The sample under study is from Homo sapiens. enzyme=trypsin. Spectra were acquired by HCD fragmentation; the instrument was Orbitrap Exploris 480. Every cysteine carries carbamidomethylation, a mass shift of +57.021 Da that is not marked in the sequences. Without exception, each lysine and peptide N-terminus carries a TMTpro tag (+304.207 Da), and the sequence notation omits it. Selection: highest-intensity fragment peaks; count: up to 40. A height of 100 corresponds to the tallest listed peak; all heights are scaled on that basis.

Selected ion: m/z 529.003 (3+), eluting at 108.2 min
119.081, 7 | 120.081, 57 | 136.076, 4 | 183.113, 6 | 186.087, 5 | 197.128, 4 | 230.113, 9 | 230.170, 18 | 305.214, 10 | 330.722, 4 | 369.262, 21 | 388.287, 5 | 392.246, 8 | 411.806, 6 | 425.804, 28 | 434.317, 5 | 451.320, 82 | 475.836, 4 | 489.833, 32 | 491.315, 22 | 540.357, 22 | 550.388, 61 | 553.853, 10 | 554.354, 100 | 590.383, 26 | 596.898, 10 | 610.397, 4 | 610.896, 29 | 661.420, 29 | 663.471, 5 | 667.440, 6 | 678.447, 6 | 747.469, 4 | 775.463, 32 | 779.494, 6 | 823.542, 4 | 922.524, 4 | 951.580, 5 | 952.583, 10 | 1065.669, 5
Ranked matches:
- SVVANFIVK (confidence 99%)
Monoisotopic mass: 1583.9896 Da | Backbone bonds with an ion: 8 of 8 | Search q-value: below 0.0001 | Source protein: Sister chromatid cohesion protein PDS5 homolog A (PDS5A, Q29RF7) | Location: 797-805 | Taxon: Homo sapiens | Observed mass: 1583.987 Da
Peak assignments:
- F immonium, 120.081
- internal AN, 186.087
- whole tag, 305.214
- b1, 392.246
- y1, 451.320
- b2, 491.315
- y2, 550.388
- b3, 590.383
- b4, 661.420
- y3, 663.471
- a5, 747.469
- b5, 775.463
- b6, 922.524